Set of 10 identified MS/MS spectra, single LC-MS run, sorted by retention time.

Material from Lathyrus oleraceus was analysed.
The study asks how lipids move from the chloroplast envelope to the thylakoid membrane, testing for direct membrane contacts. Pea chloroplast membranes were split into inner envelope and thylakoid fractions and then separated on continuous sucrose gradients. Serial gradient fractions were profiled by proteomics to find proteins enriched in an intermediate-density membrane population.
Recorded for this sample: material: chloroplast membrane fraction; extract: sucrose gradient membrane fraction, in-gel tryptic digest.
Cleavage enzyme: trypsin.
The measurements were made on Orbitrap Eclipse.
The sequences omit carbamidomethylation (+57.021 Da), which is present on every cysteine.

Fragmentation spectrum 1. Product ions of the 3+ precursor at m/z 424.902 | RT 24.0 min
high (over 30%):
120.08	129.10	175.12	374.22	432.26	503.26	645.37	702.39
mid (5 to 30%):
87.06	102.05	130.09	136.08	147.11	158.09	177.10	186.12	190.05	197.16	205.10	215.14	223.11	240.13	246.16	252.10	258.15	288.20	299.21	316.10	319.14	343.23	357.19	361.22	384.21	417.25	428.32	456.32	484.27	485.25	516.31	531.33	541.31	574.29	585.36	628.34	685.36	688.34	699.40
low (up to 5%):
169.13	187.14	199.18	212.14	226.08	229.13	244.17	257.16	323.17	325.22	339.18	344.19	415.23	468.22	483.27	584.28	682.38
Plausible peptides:
1. KTLIENAEQAR (prob. 0.99)
Elemental formula: C53H93N17O19
Source protein: 5'-3' exonuclease domain-containing protein (KIW84_073122, A0A9D4ZYI5)
Species: Pisum sativum
Labelled peaks: y1 = 175.12 | y2 = 246.16 | y3 = 374.22 | y4 = 503.26 | y5 = 574.29 | y6 = 688.34 | b3 = 343.23 | b4 = 456.32 | b5 = 585.36 | b6 = 699.40 | y1-NH3 = 158.09 | y2-NH3 = 229.13 | y3-NH3 = 357.19 | y4-H2O = 485.25 | b2-H2O = 212.14 | b3-H2O = 325.22 | b6-NH3 = 682.38 | a4 = 428.32 | immonium N = 87.06 | immonium E = 102.05
Likely interfering peptide: FGNVASVR (2+), giving b2 = 205.10 | b3 = 319.14 | y3 = 361.22 | y4 = 432.26 | y5 = 531.33 | y6 = 645.37 | y7 = 702.39

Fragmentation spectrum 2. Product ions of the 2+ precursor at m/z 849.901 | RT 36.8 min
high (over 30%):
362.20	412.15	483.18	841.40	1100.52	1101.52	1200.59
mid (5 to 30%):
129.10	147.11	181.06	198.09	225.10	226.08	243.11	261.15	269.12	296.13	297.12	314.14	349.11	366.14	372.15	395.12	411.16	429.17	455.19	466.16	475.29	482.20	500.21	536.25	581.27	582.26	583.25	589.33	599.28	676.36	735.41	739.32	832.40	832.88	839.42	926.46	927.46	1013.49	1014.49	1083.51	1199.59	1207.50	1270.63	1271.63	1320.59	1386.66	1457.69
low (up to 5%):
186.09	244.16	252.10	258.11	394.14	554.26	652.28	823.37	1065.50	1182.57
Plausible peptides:
1. QNADAVSSSYSNITNK (prob. 0.99)
Elemental formula: C69H111N21O29
Source protein: adenylate kinase (KIW84_010529, A0A9D5BE43)
Species: Pisum sativum
Labelled peaks: y1 = 147.11 | y2 = 261.15 | y3 = 362.20 | y4 = 475.29 | y5 = 589.33 | y6 = 676.36 | y7 = 839.42 | y8 = 926.46 | y9 = 1013.49 | y10 = 1100.52 | y11 = 1199.59 | y12 = 1270.63 | b2 = 243.11 | b3 = 314.14 | b4 = 429.17 | b5 = 500.21 | b6 = 599.28 | y1-H2O = 129.10 | b2-H2O = 225.10 | b2-NH3 = 226.08 | b3-H2O = 296.13 | b3-NH3 = 297.12 | b4-H2O = 411.16 | b4-NH3 = 412.15 | b5-H2O = 482.20 | b5-NH3 = 483.18 | b6-H2O = 581.27 | b6-NH3 = 582.26 | int(NA) = 186.09 | int(ADA) = 258.11 | int(NADA) = 372.15 | y8 isotope = 927.46

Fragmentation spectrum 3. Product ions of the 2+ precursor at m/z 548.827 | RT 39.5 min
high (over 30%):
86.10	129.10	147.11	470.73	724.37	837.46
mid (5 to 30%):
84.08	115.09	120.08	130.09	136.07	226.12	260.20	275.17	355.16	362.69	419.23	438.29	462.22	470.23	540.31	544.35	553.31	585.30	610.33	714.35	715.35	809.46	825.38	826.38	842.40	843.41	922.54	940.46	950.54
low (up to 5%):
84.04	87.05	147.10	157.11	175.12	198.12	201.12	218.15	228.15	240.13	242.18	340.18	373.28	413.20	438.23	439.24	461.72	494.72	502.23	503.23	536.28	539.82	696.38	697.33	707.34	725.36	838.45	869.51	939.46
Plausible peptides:
1. RAPIDGNLLK (prob. 0.99)
Elemental formula: C48H85N15O14
Source protein: Triose phosphate/phosphate translocator, chloroplastic (P21727)
Species: Pisum sativum
Labelled peaks: y1 = 147.11 | y2 = 260.20 | y3 = 373.28 | y5 = 544.35 | y8 = 869.51 | b2 = 228.15 | b4 = 438.29 | b5 = 553.31 | b6 = 610.33 | b7 = 724.37 | b7^2 = 362.69 | b8 = 837.46 | b8^2 = 419.23 | b9 = 950.54 | y1-H2O = 129.10 | y1-NH3 = 130.09 | y2-H2O = 242.18 | b5-NH3 = 536.28 | b7-NH3 = 707.34 | a7 = 696.38 | a8 = 809.46 | a9 = 922.54 | prec-H2O^2 = 539.82 | prec-NH3^2 = 540.31 | immonium K-NH3 = 84.08 | immonium L/I = 86.10 | immonium N = 87.05
Likely interfering peptide: GVPQEFYGAK (2+), giving y2 = 218.15 | y3 = 275.17 | y4 = 438.23 | y5 = 585.30 | y6 = 714.35 | y7 = 842.40 | y8 = 939.46

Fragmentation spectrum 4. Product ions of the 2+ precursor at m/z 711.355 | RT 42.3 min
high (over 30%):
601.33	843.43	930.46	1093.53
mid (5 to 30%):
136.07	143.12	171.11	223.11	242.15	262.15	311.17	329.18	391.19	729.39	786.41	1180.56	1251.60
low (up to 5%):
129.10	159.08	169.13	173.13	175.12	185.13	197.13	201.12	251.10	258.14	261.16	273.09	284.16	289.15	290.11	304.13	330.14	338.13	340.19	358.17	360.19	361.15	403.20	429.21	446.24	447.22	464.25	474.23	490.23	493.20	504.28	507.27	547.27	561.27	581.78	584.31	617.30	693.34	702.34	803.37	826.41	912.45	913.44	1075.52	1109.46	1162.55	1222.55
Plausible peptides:
1. GLASYSGGQPLESR (prob. 0.99)
Elemental formula: C60H96N18O22
Source protein: FAD-binding domain-containing protein (KIW84_025148, A0A9D4YHF4)
Species: Pisum sativum
Labelled peaks: y1 = 175.12 | y2 = 262.15 | y3 = 391.19 | y4 = 504.28 | y5 = 601.33 | y6 = 729.39 | y7 = 786.41 | y8 = 843.43 | y9 = 930.46 | y10 = 1093.53 | y10^2 = 547.27 | y11 = 1180.56 | y12 = 1251.60 | b2 = 171.11 | b3 = 242.15 | b4 = 329.18 | y5-NH3 = 584.31 | y8-NH3 = 826.41 | y9-H2O = 912.45 | y9-NH3 = 913.44 | y10-H2O = 1075.52 | y11-H2O = 1162.55 | y11-H2O^2 = 581.78 | y12-H2O^2 = 617.30 | b4-H2O = 311.17 | b5-H2O = 474.23 | b6-H2O = 561.27 | b9-H2O = 803.37 | a2 = 143.12 | prec-H2O^2 = 702.34 | int(AS) = 159.08 | int(LA) = 185.13 | int(SY-CO) = 223.11 | int(SY) = 251.10 | int(SGGQ) = 330.14 | int(SYS) = 338.13 | int(PLE) = 340.19 | immonium Y = 136.07

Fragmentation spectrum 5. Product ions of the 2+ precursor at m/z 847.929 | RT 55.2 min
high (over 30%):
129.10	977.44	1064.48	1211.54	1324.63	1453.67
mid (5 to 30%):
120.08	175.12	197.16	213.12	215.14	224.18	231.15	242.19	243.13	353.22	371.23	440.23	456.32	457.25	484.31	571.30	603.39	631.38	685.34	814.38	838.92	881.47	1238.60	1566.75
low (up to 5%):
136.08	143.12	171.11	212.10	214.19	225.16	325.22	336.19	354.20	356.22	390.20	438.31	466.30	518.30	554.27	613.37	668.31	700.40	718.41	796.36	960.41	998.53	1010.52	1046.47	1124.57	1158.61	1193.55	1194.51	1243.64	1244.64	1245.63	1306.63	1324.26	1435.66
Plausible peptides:
1. KLELFSYENNPNAR (prob. 0.99)
Elemental formula: C75H115N21O24
Source protein: GST N-terminal domain-containing protein (KIW84_010029, A0A9D5B978)
Species: Pisum sativum
Labelled peaks: y1 = 175.12 | y4 = 457.25 | y5 = 571.30 | y6 = 685.34 | y7 = 814.38 | y8 = 977.44 | y9 = 1064.48 | y10 = 1211.54 | y11 = 1324.63 | y12 = 1453.67 | y13 = 1566.75 | b2 = 242.19 | b3 = 371.23 | b4 = 484.31 | b5 = 631.38 | b6 = 718.41 | b7 = 881.47 | b8 = 1010.52 | b9 = 1124.57 | b10 = 1238.60 | y4-NH3 = 440.23 | y5-NH3 = 554.27 | y6-NH3 = 668.31 | y7-H2O = 796.36 | y8-NH3 = 960.41 | y9-H2O = 1046.47 | y10-NH3 = 1194.51 | y12-H2O = 1435.66 | b2-H2O = 224.18 | b2-NH3 = 225.16 | b3-H2O = 353.22 | b3-NH3 = 354.20 | b4-H2O = 466.30 | b5-H2O = 613.37 | b6-H2O = 700.40 | a2 = 214.19 | a4 = 456.32 | a5 = 603.39 | prec-H2O^2 = 838.92 | int(NP) = 212.10 | int(LE-CO) = 215.14 | int(LE) = 243.13 | int(LEL) = 356.22 | int(ELF) = 390.20 | immonium F = 120.08 | immonium Y = 136.08

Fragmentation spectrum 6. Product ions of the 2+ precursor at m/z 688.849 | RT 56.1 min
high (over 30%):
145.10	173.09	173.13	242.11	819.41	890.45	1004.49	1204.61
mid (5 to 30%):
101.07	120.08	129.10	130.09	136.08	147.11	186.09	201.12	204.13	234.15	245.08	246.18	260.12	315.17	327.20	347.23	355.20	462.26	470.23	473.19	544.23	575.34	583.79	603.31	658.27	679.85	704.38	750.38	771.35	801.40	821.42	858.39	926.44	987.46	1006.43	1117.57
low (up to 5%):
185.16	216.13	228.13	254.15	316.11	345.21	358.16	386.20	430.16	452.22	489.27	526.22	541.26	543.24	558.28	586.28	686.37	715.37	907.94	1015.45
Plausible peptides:
1. TASLNADELDISK (prob. 0.99)
Elemental formula: C57H97N15O24
Source protein: RNA helicase (KIW84_030752, A0A9D4XTH6)
Species: Pisum sativum
Labelled peaks: y1 = 147.11 | y2 = 234.15 | y3 = 347.23 | y4 = 462.26 | y5 = 575.34 | y6 = 704.38 | y7 = 819.41 | y8 = 890.45 | y9 = 1004.49 | y10 = 1117.57 | y11 = 1204.61 | b2 = 173.09 | b3 = 260.12 | b6 = 558.28 | y1-H2O = 129.10 | y1-NH3 = 130.09 | y2-H2O = 216.13 | y6-H2O = 686.37 | y7-H2O = 801.40 | y9-NH3 = 987.46 | b3-H2O = 242.11 | b4-H2O = 355.20 | b5-NH3 = 470.23 | b6-NH3 = 541.26 | a2 = 145.10 | prec-H2O^2 = 679.85 | int(SL-CO) = 173.13 | int(NA) = 186.09 | int(SL) = 201.12 | int(LN) = 228.13 | int(DE) = 245.08 | int(SLN) = 315.17 | int(ADE) = 316.11 | int(DEL) = 358.16 | int(ASLN) = 386.20 | int(NADE) = 430.16 | int(DELD) = 473.19

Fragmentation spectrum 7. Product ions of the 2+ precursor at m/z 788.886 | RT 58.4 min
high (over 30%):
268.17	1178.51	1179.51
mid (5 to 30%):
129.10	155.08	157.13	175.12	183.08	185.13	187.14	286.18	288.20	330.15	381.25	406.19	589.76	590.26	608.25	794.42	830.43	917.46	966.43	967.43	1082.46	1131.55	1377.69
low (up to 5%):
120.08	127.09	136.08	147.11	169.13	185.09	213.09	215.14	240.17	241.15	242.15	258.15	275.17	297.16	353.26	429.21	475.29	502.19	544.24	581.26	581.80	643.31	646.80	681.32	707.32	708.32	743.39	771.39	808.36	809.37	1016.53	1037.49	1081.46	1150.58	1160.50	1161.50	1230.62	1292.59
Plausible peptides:
1. ALTIPDGTTVSDACR (prob. 0.99)
Elemental formula: C64H109N19O25S
Source protein: CBS domain-containing protein cbscbspb3 (KIW84_051893, A0A9D4WL89)
Species: Pisum sativum
Labelled peaks: y1 = 175.12 | y3 = 406.19 | y5 = 608.25 | y6 = 707.32 | y7 = 808.36 | y9 = 966.43 | y10 = 1081.46 | y11 = 1178.51 | y11^2 = 589.76 | b2 = 185.13 | b3 = 286.18 | y11-H2O = 1160.50 | b3-H2O = 268.17 | b4-H2O = 381.25 | a2 = 157.13

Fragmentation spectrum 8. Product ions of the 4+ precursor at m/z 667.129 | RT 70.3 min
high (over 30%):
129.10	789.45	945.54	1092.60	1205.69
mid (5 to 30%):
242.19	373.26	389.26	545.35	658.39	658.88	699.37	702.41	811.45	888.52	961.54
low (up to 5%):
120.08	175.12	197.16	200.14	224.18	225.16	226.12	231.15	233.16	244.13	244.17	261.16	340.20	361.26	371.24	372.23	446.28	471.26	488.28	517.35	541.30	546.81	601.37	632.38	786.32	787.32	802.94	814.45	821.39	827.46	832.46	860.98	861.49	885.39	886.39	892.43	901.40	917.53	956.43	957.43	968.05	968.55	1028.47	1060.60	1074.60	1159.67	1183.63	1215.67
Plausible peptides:
1. DKNIFITLVPNKVEVQKPQETPK (prob. 0.90)
Elemental formula: C121H201N31O36
Source protein: Translation initiation factor IF-3 (KIW84_040294, A0A9D5APJ7)
Species: Pisum sativum
Labelled peaks: y2 = 244.17 | y6 = 699.37 | y7 = 827.46 | y10 = 1183.63 | y14^2 = 811.45 | y14^3 = 541.30 | y15^2 = 860.98 | y16^2 = 917.53 | y17^2 = 968.05 | b2 = 244.13 | b4 = 471.26 | b7 = 832.46 | b8 = 945.54 | y1-H2O = 129.10 | y14-NH3^2 = 802.94 | b2-H2O = 226.12 | b7-H2O = 814.45 | immonium F = 120.08 | y15^2 isotope = 861.49 | y17^2 isotope = 968.55
Likely interfering peptide: KLFGVSTLDVVR (2+), giving y1 = 175.12 | b2 = 242.19 | y3 = 373.26 | b3 = 389.26 | b4 = 446.28 | y4 = 488.28 | b5 = 545.35 | y5 = 601.37 | b6 = 632.38 | y6 = 702.41 | y7 = 789.45 | y8 = 888.52 | b9 = 961.54 | b10 = 1060.60 | y10 = 1092.60 | b11 = 1159.67 | y11 = 1205.69

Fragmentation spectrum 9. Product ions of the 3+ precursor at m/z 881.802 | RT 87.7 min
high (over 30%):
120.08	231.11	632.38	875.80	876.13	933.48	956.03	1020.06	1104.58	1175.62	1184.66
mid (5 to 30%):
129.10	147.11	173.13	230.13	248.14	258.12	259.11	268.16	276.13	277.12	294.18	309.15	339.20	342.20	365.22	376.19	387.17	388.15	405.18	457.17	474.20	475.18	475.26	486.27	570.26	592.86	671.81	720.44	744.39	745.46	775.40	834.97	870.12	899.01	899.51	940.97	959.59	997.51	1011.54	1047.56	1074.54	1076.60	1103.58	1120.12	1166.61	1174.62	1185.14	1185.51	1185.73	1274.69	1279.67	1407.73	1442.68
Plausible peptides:
1. QFESIQNQNDRVPQTLLPGLAFK (prob. 0.99)
Elemental formula: C118H187N33O36
Source protein: Protein TRIGALACTOSYLDIACYLGLYCEROL 4, chloroplastic (KIW84_014172, A0A9D5BMH1)
Species: Pisum sativum
Labelled peaks: y1 = 147.11 | y2 = 294.18 | y3 = 365.22 | y5^2 = 268.16 | y6 = 632.38 | y7 = 745.46 | y9 = 959.59 | y11^2 = 592.86 | y13^2 = 720.44 | y15^2 = 834.97 | y16^2 = 899.01 | y17^2 = 956.03 | y18^2 = 1020.06 | y19^2 = 1076.60 | y20^2 = 1120.12 | b2 = 276.13 | b3 = 405.18 | b21^2 = 1175.62 | y1-H2O = 129.10 | y18-NH3^2 = 1011.54 | b2-H2O = 258.12 | b2-NH3 = 259.11 | b3-H2O = 387.17 | b3-NH3 = 388.15 | b4-H2O = 474.20 | b4-NH3 = 475.18 | b11-H2O^2 = 671.81 | b12-NH3 = 1442.68 | b16-H2O^2 = 940.97 | b17-H2O^2 = 997.51 | b19-H2O^2 = 1074.54 | b21-H2O^2 = 1166.61 | a2 = 248.14 | prec-H2O^3 = 875.80 | prec-NH3^3 = 876.13 | int(FE) = 277.12 | int(PGLA) = 339.20 | int(PGLAF) = 486.27 | immonium F = 120.08 | y16^2 isotope = 899.51
Likely interfering peptide: IDIFVAGIGTGGTISGAGR (2+), giving b3 = 342.20 | y9 = 775.40 | y11 = 933.48 | y13 = 1103.58 | y14 = 1174.62

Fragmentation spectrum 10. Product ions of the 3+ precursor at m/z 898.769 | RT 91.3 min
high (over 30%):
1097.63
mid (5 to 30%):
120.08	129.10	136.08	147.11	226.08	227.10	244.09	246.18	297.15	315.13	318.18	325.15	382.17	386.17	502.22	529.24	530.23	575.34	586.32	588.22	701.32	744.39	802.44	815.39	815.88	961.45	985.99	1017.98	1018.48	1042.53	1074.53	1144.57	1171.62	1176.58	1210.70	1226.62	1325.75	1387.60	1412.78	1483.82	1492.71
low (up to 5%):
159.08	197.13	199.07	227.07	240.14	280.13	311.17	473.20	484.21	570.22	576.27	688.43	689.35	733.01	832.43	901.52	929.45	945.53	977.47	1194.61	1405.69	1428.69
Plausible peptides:
1. ENVGFLLYEHSSM(ox)PEEQISELVK (prob. 0.99)
Elemental formula: C119H184N28O41S
Source protein: Protein TRIGALACTOSYLDIACYLGLYCEROL 3 (KIW84_033443, A0A9D4XVZ3)
Species: Pisum sativum
Labelled peaks: y1 = 147.11 | y2 = 246.18 | y5 = 575.34 | y6 = 688.43 | y8 = 945.53 | y10 = 1171.62 | y10^2 = 586.32 | y12 = 1405.69 | y13 = 1492.71 | y14^2 = 815.39 | y16^2 = 961.45 | y17^2 = 1017.98 | y18^2 = 1074.53 | y20^2 = 1176.58 | b2 = 244.09 | y1-H2O = 129.10 | y16-CH4SO^2 = 929.45 | y17-CH4SO^2 = 985.99 | y18-CH4SO^2 = 1042.53 | y20-CH4SO^2 = 1144.57 | b2-H2O = 226.08 | b2-NH3 = 227.07 | b3-H2O = 325.15 | b4-H2O = 382.17 | b5-H2O = 529.24 | b5-NH3 = 530.23 | int(GFL) = 318.18 | immonium F = 120.08 | immonium Y = 136.08 | y17^2 isotope = 1018.48